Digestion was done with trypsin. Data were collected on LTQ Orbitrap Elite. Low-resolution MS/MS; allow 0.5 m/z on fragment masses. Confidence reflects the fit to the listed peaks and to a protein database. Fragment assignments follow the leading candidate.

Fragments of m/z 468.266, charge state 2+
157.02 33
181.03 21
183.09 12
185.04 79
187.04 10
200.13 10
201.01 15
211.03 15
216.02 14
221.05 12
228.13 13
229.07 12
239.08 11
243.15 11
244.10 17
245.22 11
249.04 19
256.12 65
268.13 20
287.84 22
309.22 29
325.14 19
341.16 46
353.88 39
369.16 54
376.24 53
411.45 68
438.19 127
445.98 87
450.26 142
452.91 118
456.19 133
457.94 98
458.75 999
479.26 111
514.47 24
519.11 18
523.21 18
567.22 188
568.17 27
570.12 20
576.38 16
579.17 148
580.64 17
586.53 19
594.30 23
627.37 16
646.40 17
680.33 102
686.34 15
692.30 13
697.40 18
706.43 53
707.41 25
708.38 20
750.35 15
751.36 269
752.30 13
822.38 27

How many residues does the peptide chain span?
The peptide has 8 residues.

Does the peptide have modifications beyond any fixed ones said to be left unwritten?
Yes. On the peptide: a heavy SILAC label on R8.

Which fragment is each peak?
y1 181.03, y2 309.22, y3 438.19, y4 567.22, y5 680.33, y6 751.36, y6++ 376.24, y7 822.38, b2 185.04, b3 256.12, b4 369.16, a2 157.02, y4 13C 568.17, y6 13C 752.30

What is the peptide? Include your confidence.
LAALEEQR[+6.0201] (prob. 99%)